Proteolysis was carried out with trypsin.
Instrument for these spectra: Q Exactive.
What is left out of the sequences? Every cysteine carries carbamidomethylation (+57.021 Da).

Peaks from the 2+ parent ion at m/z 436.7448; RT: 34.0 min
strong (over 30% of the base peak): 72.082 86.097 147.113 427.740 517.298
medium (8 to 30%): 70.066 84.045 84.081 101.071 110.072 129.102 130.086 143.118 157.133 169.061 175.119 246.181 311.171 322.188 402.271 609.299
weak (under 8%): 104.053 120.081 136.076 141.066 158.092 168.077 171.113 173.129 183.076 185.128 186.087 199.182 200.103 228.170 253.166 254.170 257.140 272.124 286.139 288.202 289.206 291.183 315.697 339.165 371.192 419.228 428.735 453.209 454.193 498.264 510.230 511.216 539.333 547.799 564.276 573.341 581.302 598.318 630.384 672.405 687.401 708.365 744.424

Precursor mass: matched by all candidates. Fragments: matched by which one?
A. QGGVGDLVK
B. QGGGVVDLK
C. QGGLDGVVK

QGGLDGVVK, listed as C. Matched b and y ions stand at 7 for A, 7 for B and 9 for C.

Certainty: very strong, 99%
Interpreted peaks: 72.082 is immonium V | 84.045 is immonium Q-NH3 | 84.081 is immonium K-NH3 | 86.097 is immonium L/I | 101.071 is a1+ | 129.102 is y1-H2O+ | 130.086 is y1-NH3+ | 143.118 is int. GL-CO | 147.113 is y1+ | 158.092 is a2+ | 168.077 is b2-H2O+ | 169.061 is b2-NH3+ | 171.113 is int. GL | 186.087 is b2+ | 228.170 is y2-H2O+ | 246.181 is y2+ | 272.124 is int. DGV | 286.139 is int. GLD | 315.697 is y6++ | 339.165 is b4-NH3+ | 371.192 is int. DGVV | 402.271 is y4+ | 427.740 is prec-H2O++ | 453.209 is b5-H2O+ | 454.193 is b5-NH3+ | 510.230 is b6-H2O+ | 511.216 is b6-NH3+ | 517.298 is y5+ | 609.299 is b7-H2O+ | 630.384 is y6+ | 687.401 is y7+ | 708.365 is b8-H2O+ | 744.424 is y8+